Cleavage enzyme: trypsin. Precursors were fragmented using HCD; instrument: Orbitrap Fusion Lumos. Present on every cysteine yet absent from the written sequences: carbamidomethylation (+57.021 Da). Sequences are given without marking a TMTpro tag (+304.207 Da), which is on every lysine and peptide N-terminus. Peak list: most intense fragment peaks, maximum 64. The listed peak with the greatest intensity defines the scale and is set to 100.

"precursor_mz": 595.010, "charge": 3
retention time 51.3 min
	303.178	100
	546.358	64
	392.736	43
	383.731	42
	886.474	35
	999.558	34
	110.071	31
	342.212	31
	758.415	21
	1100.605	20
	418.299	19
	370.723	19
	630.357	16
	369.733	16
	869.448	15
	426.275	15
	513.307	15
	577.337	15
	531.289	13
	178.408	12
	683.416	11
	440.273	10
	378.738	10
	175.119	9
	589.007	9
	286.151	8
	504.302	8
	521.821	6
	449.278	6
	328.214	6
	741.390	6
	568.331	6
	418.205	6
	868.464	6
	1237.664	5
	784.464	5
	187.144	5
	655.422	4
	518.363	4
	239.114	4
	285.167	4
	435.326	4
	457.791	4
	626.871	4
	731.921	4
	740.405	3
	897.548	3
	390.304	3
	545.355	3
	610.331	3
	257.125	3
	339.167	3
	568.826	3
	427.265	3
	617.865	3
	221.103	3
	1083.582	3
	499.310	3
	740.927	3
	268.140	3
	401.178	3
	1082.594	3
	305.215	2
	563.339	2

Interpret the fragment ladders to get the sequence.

Precursor m/z 595.010 at 3+ works out to 1782.008 Da neutral mass.

Beginning at water plus a proton (19.018), read the y ions from the C-terminus:
y1 175.119: +156.101 = R
y2 303.178: +128.059 = Q
y3 418.205: +115.027 = D
y4 531.289: +113.084 = L/I
y5 630.357: +99.068 = V
y6 758.415: +128.058 = Q
y7 886.474: +128.059 = Q
y8 999.558: +113.084 = L/I
y9 1100.605: +101.047 = T
y10 1237.664: +137.059 = H
Step from the final y ion to the whole peptide (MH+): 545.35 = possibly L/I + Q, after taking off the terminal +304.21 (order not shown)

b ladder from the N-terminus, baseline proton = 1.007:
b1 418.299: +417.292 = L/I with the terminal +304.21
b2 546.358: +128.059 = Q
b3 683.416: +137.058 = H
b4 784.464: +101.048 = T
b5 897.548: +113.084 = L/I

The peptide assignment is LQHTLQQVLDQR, for which the calculated mass is 1782.007 Da. Caveat: nothing in these steps tells L from I.

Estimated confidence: secure, 99%
Explained peaks:
110.071 imm. H
175.119 y1
221.103 internal-HT-H2O
239.114 internal-HT
257.125 internal-QQ
285.167 y2-H2O
286.151 y2-NH3
303.178 y2
305.215 intact tag
342.212 b3++
383.731 b4-H2O++
390.304 a1
392.736 b4++
401.178 y3-NH3
418.205 y3
418.299 b1
440.273 b5-H2O++
449.278 b5++
504.302 b6-H2O++
513.307 b6++
518.363 a2
531.289 y4
546.358 b2
568.331 b7-H2O++
568.826 b7-NH3++
577.337 b7++
589.007 parent-H2O+++
610.331 y10-H2O++
617.865 b8-H2O++
626.871 b8++
630.357 y5
655.422 a3
683.416 b3
731.921 b10-H2O++
740.405 y6-H2O
740.927 b10++
741.390 y6-NH3
758.415 y6
784.464 b4
868.464 y7-H2O
869.448 y7-NH3
886.474 y7
897.548 b5
999.558 y8
1082.594 y9-H2O
1083.582 y9-NH3
1100.605 y9
1237.664 y10